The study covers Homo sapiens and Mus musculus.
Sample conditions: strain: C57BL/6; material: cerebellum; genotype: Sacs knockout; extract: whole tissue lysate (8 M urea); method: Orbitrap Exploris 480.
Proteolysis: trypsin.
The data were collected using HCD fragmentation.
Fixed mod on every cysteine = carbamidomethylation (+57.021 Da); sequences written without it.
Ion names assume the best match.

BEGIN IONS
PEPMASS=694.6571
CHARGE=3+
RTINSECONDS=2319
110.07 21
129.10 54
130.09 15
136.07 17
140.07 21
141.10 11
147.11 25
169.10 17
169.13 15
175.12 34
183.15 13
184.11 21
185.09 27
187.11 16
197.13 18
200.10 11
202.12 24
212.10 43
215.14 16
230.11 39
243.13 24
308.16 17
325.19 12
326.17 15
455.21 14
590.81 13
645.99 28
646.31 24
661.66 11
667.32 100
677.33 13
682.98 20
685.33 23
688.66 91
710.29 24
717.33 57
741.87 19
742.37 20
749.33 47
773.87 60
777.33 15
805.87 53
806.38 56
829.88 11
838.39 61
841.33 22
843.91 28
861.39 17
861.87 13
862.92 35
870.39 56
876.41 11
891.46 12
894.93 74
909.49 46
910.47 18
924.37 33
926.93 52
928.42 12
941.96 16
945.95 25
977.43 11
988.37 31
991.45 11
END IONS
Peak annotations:
y1 +R 175.12
y5 710.29
y6 +M 841.33
y7 +M[Oxidation] 988.37
y12++ 749.33
y13++ +L 805.87
y14++ +E 870.39
y15++ +L 926.93
b2 +QT 230.11
y6-CH4SO 777.33
y7-CH4SO 924.37
y13-CH4SO++ 773.87
y14-H2O++ 861.39
y14-NH3++ 861.87
y15-CH4SO++ 894.93
b2-H2O 212.10
b3-H2O 325.19
b3-NH3 326.17
b4-NH3 455.21
b14-H2O++ 806.38
a2 202.12
precursor-H2O+++ 688.66
internal-PA-CO 141.10
internal-PA 169.10
internal-TL-H2O 197.13
internal-TL 215.14
internal-LE 243.13
Best hit: QTLELARNPAM[Oxidation]MQEM[Oxidation]MR (confidence 45%) or QTLELARNPAM[Oxidation]MQEMM[Oxidation]R (confidence 25%) or QTLEIARNPAM[Oxidation]MQEM[Oxidation]MR (confidence 25%)